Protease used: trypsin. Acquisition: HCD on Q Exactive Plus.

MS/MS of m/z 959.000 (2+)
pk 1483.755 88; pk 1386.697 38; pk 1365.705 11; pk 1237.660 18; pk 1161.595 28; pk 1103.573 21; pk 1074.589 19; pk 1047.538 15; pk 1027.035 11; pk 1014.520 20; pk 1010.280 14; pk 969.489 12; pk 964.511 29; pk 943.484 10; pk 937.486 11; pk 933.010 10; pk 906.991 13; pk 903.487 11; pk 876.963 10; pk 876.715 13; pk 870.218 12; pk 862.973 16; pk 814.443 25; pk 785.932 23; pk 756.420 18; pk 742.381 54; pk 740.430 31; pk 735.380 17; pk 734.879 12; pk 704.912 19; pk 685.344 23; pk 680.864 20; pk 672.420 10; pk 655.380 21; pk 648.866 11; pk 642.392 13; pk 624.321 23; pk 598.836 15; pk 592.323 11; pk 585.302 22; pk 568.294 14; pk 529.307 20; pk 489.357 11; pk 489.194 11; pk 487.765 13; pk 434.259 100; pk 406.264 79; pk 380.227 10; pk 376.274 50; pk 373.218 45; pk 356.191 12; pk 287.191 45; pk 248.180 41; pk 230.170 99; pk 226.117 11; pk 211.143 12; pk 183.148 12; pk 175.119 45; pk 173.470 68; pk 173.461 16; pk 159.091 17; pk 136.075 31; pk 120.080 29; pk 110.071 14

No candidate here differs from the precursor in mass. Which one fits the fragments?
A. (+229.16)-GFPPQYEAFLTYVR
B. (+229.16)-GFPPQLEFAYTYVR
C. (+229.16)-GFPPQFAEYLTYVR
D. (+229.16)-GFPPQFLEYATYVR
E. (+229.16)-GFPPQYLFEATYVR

C fits best. Matched b and y ions by option: 8 for A, 8 for B, 13 for C, 10 for D and 8 for E.

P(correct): 0.90
Peak assignments: 175.119 y1; 814.443 y6; 943.484 y7; 1014.520 y8; 1161.595 y9; 1386.697 y11; 1483.755 y12; 742.381 y12^2; 287.191 b1; 434.259 b2; 756.420 b5; 903.487 b6; 1103.573 b8; 685.344 y11-NH3^2; 406.264 a2; 226.117 int PQ; 120.080 imm F; 136.075 imm Y; 230.170 cleaved tag